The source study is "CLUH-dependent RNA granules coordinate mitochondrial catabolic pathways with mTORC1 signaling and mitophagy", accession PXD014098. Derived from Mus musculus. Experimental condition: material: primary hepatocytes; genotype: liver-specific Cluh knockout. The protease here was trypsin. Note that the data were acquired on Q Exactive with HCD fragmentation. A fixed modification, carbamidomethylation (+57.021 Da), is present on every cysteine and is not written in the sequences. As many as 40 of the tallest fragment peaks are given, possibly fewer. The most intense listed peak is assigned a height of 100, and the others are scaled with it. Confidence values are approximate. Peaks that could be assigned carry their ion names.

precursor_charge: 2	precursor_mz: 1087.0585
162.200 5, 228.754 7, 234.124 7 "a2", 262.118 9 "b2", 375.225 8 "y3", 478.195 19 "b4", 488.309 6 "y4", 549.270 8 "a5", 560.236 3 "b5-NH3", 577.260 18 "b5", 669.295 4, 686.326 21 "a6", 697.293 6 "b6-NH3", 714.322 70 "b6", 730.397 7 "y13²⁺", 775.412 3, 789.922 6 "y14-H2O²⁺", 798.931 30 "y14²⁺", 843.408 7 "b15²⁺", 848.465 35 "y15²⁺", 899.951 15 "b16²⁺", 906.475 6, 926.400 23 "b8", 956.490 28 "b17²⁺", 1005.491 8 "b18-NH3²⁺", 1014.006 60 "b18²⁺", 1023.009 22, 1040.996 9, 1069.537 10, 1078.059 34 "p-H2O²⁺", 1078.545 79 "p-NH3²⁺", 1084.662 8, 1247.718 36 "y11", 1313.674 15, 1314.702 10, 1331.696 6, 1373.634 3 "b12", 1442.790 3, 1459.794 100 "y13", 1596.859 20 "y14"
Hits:
1) NFTDVHPDYGARIQALLDK (confidence 0.99)
Precursor error: +2.8 ppm | Explained intensity: 86% | Bonds covered: 10 of 18 | Source protein: Catalase (Cat, P24270) | Species: Mus musculus | Order not fixed by the main ion series: N1-F2, T3-D4, P7-D8, Y9-R12, I13-A15